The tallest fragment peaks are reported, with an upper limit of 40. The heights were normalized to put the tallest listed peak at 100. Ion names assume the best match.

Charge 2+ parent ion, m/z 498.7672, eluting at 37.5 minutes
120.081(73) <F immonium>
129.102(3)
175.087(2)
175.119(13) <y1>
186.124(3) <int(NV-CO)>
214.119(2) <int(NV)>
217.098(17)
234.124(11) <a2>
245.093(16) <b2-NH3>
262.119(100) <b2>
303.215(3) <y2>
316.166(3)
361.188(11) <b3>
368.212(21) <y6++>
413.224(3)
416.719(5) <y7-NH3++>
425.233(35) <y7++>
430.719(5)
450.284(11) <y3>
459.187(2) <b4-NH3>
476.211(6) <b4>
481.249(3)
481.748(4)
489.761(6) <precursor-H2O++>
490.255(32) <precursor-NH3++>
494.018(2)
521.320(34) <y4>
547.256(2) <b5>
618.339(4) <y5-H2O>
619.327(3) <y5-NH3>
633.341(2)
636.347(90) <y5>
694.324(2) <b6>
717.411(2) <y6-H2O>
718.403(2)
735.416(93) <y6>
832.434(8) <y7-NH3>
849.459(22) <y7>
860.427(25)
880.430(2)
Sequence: FNVDAFKR (0.99)
Mods: none
Precursor mass error: +1.0 ppm
Precursor neutral mass: 995.520 Da

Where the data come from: Source organism: Homo sapiens. Protease used: trypsin. Fragmented by HCD.